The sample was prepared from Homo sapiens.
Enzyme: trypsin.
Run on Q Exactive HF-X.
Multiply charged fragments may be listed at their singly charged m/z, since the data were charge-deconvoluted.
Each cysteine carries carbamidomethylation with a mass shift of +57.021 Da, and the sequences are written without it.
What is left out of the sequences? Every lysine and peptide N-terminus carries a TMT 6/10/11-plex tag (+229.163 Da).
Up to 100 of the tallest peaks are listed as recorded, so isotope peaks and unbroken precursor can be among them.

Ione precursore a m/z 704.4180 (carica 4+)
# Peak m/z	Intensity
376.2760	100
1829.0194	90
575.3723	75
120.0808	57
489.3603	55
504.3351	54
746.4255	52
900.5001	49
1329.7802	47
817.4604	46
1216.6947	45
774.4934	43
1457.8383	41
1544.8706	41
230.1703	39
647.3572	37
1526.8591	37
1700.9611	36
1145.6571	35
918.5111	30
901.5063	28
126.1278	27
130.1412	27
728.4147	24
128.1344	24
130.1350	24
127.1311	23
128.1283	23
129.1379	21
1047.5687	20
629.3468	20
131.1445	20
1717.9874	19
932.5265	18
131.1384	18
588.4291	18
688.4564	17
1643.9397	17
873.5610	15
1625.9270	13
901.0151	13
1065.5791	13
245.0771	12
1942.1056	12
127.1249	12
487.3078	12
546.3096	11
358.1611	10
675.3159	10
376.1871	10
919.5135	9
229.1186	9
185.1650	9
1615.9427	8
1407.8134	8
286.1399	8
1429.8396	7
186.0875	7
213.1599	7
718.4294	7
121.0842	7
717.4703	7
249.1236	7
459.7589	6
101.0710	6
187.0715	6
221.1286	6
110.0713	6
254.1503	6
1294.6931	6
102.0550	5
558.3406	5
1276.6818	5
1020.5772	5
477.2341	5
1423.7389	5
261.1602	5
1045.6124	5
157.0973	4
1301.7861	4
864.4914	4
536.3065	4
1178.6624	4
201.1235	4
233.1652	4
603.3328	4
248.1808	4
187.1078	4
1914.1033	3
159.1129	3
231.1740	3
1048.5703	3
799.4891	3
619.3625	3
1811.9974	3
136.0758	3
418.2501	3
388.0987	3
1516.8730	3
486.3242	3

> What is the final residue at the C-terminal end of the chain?
That is lysine (K).

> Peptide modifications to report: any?
None to report.

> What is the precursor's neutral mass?
M = (m/z − 1.00728) × 4 = 2813.643 Da.

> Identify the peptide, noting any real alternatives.
SENDLKALQSVGQIVGEVLK, probability 99%

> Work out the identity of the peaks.
  101.07 immonium Q
  102.06 immonium E
  126.13 tag reporter
  127.12 tag reporter
  127.13 tag reporter
  128.13 tag reporter
  128.13 tag reporter
  129.14 tag reporter
  130.14 tag reporter
  130.14 tag reporter
  131.14 tag reporter
  131.14 tag reporter
  157.10 int. VG
  159.11 int. SV-CO
  185.17 int. IV-CO
  186.09 int. GQ
  187.07 int. GE
  187.11 int. SV
  201.12 int. DL-CO
  213.16 int. IV
  229.12 int. DL
  230.17 intact tag
  231.17 intact tag iso1
  286.14 int. VGE
  376.28 y1
  418.25 a2
  489.36 y2
  588.43 y3
  675.32 b4
  717.47 y4
  774.49 y5
  873.56 y6
  1145.66 b6
  1216.69 b7
  1301.79 a8
  1329.78 b8
  1429.84 a9
  1457.84 b9
  1516.87 a10
  1526.86 b10-H2O
  1544.87 b10
  1615.94 a11
  1625.93 b11-H2O
  1643.94 b11
  1700.96 b12
  1812.00 b13-NH3
  1829.02 b13
  1914.10 a14
  1942.11 b14

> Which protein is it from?
26S proteasome regulatory subunit 10B (PSMC6, P62333), residues 43 to 62.

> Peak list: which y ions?
y1, y2, y3, y4, y5 and y6.

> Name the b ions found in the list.
b4, b6, b7, b8, b9, b10, b11, b12, b13 and b14.

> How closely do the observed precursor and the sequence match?
m/z (calc) = 704.4190; error = -1.5 ppm.